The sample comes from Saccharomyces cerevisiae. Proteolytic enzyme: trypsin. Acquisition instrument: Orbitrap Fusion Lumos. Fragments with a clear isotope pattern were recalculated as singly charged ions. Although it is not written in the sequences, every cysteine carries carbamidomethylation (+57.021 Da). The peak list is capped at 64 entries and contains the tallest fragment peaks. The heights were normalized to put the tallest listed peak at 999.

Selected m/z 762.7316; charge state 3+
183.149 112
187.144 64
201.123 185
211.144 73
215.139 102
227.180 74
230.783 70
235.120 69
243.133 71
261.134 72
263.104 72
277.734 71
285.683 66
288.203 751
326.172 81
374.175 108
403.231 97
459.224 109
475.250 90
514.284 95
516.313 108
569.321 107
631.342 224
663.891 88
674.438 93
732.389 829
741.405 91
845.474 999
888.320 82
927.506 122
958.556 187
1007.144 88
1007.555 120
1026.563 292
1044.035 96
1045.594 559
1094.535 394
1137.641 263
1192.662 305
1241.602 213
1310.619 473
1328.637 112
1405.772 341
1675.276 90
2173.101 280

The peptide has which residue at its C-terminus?
Residue: arginine (R).

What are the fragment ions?
288.203 is y2 +IR, 403.231 is y3 +D, 516.313 is y4 +L, 631.342 is y5 +D, 732.389 is y6 +T, 845.474 is y7 +L, 958.556 is y8 +I, 1045.594 is y9 +S, 1192.662 is y10 +F, 1405.772 is y12 +NV, 2173.101 is y19, 201.123 is b2 +LS, 1094.535 is b10, 1241.602 is b11 +F, 1328.637 is b12 +S, 1310.619 is b12-H2O, 187.144 is int LT-CO, 215.139 is int LT, 235.120 is int PH

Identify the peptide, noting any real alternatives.
LSMESPHVNVFSILTDLDIR - near certain, 99%

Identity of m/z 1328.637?
The peak at m/z 1328.637 is the ion b12, which here means the first 12 residues (LSMESPHVNVFS), charge 1+.